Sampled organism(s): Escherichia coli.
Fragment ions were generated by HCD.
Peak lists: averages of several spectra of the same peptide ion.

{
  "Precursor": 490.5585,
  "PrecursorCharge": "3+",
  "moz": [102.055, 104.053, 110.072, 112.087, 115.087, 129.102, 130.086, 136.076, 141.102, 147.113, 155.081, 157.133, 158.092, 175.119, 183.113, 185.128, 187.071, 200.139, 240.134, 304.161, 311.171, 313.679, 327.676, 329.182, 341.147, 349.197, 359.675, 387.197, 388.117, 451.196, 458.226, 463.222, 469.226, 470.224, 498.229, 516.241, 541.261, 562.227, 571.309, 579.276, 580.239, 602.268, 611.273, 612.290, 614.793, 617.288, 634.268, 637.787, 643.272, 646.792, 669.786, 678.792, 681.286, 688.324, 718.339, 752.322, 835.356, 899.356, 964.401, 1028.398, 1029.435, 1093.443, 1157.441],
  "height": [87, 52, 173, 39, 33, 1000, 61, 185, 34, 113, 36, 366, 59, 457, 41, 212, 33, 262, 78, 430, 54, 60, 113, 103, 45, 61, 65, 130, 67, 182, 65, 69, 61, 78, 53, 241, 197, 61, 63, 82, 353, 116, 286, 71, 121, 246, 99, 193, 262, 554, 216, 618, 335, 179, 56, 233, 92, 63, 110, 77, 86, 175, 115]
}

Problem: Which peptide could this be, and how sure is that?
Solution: IAKEEM[Oxidation]ATEM[Oxidation]ER
Estimated confidence: very high, 99%
Alternatives: n/a

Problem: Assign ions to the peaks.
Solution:
678.792	y11(2+)
646.792	y11-CH4SO(2+)
175.119	y1
304.161	y2
157.133	a2
580.239	y4
681.286	y5
611.273	y10-CH4SO(2+)
643.272	y10(2+)
200.139	int. AK
617.288	y5-CH4SO
516.241	y4-CH4SO
752.322	y6
669.786	y11-H2O(2+)
185.128	b2
451.196	y3
688.324	y6-CH4SO
1093.443	y9-CH4SO
387.197	y3-CH4SO
1157.441	y9
964.401	y8-CH4SO
329.182	int. AKE
634.268	y10-H2O(2+)
835.356	y7-CH4SO
102.055	imm. E
1028.398	y8
359.675	b6(2+)
458.226	int. AKEE
571.309	b5
899.356	y7
562.227	y4-H2O
469.226	p-CH4SO(3+)
158.092	y1-NH3
718.339	b6
311.171	int. AKE-H2O
104.053	imm. M
341.147	y5(2+)
112.087	imm. R-NH3

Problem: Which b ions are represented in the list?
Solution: b2, b5 and b6.

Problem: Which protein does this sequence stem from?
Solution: Cysteine desulfurase IscS (iscS, P0A6B7), residues 258 to 269.